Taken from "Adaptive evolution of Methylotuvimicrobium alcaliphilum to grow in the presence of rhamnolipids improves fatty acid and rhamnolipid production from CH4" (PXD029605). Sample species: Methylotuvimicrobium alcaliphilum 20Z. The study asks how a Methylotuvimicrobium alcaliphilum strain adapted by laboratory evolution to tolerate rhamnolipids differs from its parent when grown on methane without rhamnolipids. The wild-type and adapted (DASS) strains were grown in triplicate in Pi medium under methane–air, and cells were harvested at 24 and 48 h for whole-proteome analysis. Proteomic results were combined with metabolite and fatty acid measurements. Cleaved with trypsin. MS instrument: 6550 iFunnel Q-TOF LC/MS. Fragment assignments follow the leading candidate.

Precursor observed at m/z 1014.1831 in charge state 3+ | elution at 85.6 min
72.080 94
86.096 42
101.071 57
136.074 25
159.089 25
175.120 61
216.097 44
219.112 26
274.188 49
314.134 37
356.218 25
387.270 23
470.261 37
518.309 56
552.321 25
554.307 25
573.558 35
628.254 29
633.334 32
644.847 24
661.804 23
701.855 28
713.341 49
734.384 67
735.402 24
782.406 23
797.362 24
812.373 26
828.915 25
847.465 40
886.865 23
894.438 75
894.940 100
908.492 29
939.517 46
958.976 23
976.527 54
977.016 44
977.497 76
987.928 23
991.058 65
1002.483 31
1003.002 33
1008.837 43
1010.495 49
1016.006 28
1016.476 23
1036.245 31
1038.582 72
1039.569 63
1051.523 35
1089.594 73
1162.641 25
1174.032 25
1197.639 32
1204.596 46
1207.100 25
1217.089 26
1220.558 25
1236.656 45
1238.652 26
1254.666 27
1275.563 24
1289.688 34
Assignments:
m/z 175.120: y1 +R
m/z 274.188: y2 +V
m/z 387.270: y3 +L
m/z 518.309: y4 +M
m/z 633.334: y5 +D
m/z 734.384: y6 +T
m/z 847.465: y7 +I
m/z 976.527: y8 +E
m/z 1089.594: y9 +L
m/z 644.847: y11++ +QA
m/z 894.438: y16++
m/z 1051.523: y19++ +VSQ
m/z 713.341: b7
m/z 939.517: b9 +LL
m/z 1038.582: b10 +V
m/z 1236.656: b12-NH3
m/z 314.134: internal PDT
m/z 356.218: internal LEI
m/z 628.254: internal PDTGEQ
m/z 72.080: imm V
m/z 86.096: imm L/I
m/z 101.071: imm Q
m/z 894.940: y16++ M+1
Top hit: IGVNVDDLLVSQPDTGEQALEITDMLVR
Confidence: 99%
Alternatives: none close
Monoisotopic mass: 3039.5434 Da
Intensity explained: 47%
Cleavages seen: 14 of 27
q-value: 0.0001
Organism: Methylotuvimicrobium alcaliphilum